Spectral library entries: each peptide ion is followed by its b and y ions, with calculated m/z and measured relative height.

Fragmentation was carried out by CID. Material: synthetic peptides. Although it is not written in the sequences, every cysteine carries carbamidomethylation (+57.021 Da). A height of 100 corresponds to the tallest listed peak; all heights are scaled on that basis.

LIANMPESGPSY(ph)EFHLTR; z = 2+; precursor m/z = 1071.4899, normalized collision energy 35
[1967.861, 2] [b17] [1915.804, 2] [y16] [1866.813, 5] [b16] [1844.767, 1] [y15] [1753.729, 5] [b15] [1730.724, 5] [y14] [1616.670, 3] [b14] [1599.684, 100] [y13]
[1502.631, 7] [y12] [1469.602, 4] [b13] [1373.589, 26] [y11] [1340.559, 3] [b12] [1286.557, 27] [y10] [1229.535, 25] [y9] [1132.482, 4] [y8] [1097.530, 2] [b11]
[1045.450, 7] [y7] [1010.498, 3] [b10] [984.434, 1] [b17^2+] [958.406, 42] [y16^2+] [933.910, 2] [b16^2+] [922.887, 23] [y15^2+] [913.445, 6] [b9] [877.368, 2] [b15^2+]
[865.866, 23] [y14^2+] [856.423, 6] [b8] [802.421, 11] [y6] [800.346, 53] [y13^2+] [769.391, 3] [b7] [751.819, 4] [y12^2+] [687.298, 4] [y11^2+] [673.378, 9] [y5]
[640.349, 2] [b6] [615.271, 2] [y9^2+] [543.296, 16] [b5] [526.310, 13] [y4] [412.255, 3] [b4] [389.251, 3] [y3]

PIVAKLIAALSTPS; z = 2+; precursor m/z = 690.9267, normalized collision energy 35
[1178.751, 88] [b12] [1170.709, 6] [y12] [1077.703, 20] [b11] [1071.641, 8] [y11] [1000.604, 3] [y10] [990.671, 100] [b10] [877.587, 52] [b9] [872.509, 2] [y9]
[806.550, 50] [b8] [759.425, 3] [y8] [735.513, 48] [b7] [646.341, 24] [y7] [638.405, 3] [b13^2+] [622.429, 7] [b6] [589.879, 8] [b12^2+] [585.858, 2] [y12^2+]
[575.304, 27] [y6] [539.355, 7] [b11^2+] [536.324, 1] [y11^2+] [509.345, 4] [b5] [504.266, 17] [y5] [495.839, 7] [b10^2+] [439.297, 1] [b9^2+] [391.182, 13] [y4]
[381.250, 3] [b4] [310.213, 4] [b3] [304.150, 10] [y3] [211.144, 2] [b2] [203.103, 28] [y2]

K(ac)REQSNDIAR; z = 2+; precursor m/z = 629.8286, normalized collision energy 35
[1084.538, 17] [b9] [1013.501, 11] [b8] [932.443, 14] [y8] [900.417, 100] [b7] [803.401, 10] [y7] [785.390, 7] [b6] [675.342, 9] [y6] [671.347, 3] [b5]
[588.310, 8] [y5] [584.315, 14] [b4] [544.776, 12] [y9^2+] [507.254, 6] [b8^2+] [474.267, 7] [y4] [466.725, 3] [y8^2+] [456.257, 6] [b3] [450.712, 6] [b7^2+]
[359.240, 65] [y3] [336.177, 1] [b5^2+] [327.214, 14] [b2] [246.156, 3] [y2]

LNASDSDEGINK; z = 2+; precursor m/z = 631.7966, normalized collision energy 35
[1149.502, 7] [y11] [1116.480, 8] [b11] [1035.459, 100] [y10] [1002.437, 20] [b10] [964.422, 82] [y9] [889.353, 3] [b9] [877.390, 59] [y8] [832.332, 15] [b8]
[762.363, 39] [y7] [703.289, 8] [b7] [675.331, 16] [y6] [588.262, 31] [b6] [575.255, 39] [y11^2+] [560.304, 28] [y5] [518.233, 23] [y10^2+] [501.230, 23] [b5]
[482.715, 8] [y9^2+] [439.199, 3] [y8^2+] [431.261, 21] [y4] [386.203, 8] [b4] [381.685, 7] [y7^2+] [374.240, 7] [y3] [299.171, 20] [b3] [261.156, 21] [y2]
[228.134, 38] [b2]

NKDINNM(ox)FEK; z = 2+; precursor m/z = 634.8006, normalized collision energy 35
[1122.488, 17] [b9] [1026.456, 100] [y8] [993.446, 5] [b8] [911.429, 49] [y7] [846.377, 5] [b7] [798.345, 49] [y6] [699.342, 2] [b6] [684.302, 15] [y5]
[585.299, 15] [b5] [577.779, 32] [y9^2+] [570.259, 24] [y4] [561.748, 5] [b9^2+] [471.256, 17] [b4] [423.224, 10] [y3] [358.172, 17] [b3] [276.155, 2] [y2]
[243.145, 15] [b2]

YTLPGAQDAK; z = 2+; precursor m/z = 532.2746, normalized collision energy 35
[900.479, 2] [y9] [846.399, 5] [b8] [799.431, 30] [y8] [686.347, 100] [y7] [589.294, 5] [y6] [475.255, 1] [b4] [461.235, 2] [y4] [400.219, 32] [y8^2+]
[378.202, 4] [b3] [343.677, 8] [y7^2+] [333.177, 2] [y3] [265.118, 11] [b2] [218.150, 4] [y2]

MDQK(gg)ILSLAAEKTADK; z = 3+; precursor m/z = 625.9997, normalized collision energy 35
[1314.672, 4] [b11] [1259.721, 5] [y12] [1185.630, 2] [b10] [1146.636, 6] [y11] [1114.593, 7] [b9] [1043.555, 8] [b8] [1033.552, 28] [y10] [946.520, 10] [y9]
[930.471, 17] [b7] [872.976, 74] [y15^2+] [865.443, 66] [b15^2+] [843.439, 28] [b6] [833.436, 79] [y8] [815.462, 70] [y14^2+] [807.930, 86] [b14^2+] [772.411, 15] [b13^2+]
[762.399, 100] [y7] [751.433, 96] [y13^2+] [730.355, 38] [b5] [721.887, 2] [b12^2+] [691.362, 50] [y6] [657.840, 14] [b11^2+] [630.364, 18] [y12^2+] [617.271, 48] [b4]
[593.318, 29] [b10^2+] [573.822, 87] [y11^2+] [562.320, 43] [y5] [557.800, 14] [b9^2+] [522.281, 9] [b8^2+] [517.280, 45] [y10^2+] [473.764, 21] [y9^2+] [465.739, 10] [b7^2+]
[434.225, 29] [y4] [422.223, 6] [b6^2+] [417.222, 22] [y8^2+] [381.703, 19] [y7^2+] [375.133, 14] [b3] [365.681, 18] [b5^2+] [346.185, 4] [y6^2+] [333.177, 6] [y3]
[309.139, 4] [b4^2+] [281.663, 4] [y5^2+] [262.140, 10] [y2] [247.075, 12] [b2]

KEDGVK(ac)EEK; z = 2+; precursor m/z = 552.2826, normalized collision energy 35
[975.463, 100] [y8] [957.452, 65] [b8] [846.420, 66] [y7] [828.410, 60] [b7] [731.393, 72] [y6] [699.367, 11] [b6] [674.372, 11] [y5] [575.304, 24] [y4]
[529.262, 36] [b5] [488.235, 8] [y8^2+] [479.230, 16] [b8^2+] [430.193, 13] [b4] [423.714, 7] [y7^2+] [414.709, 10] [b7^2+] [405.198, 7] [y3] [373.172, 38] [b3]
[366.200, 5] [y6^2+] [350.187, 1] [b6^2+] [337.690, 4] [y5^2+] [288.155, 1] [y4^2+] [276.155, 22] [y2] [265.134, 2] [b5^2+] [258.145, 30] [b2]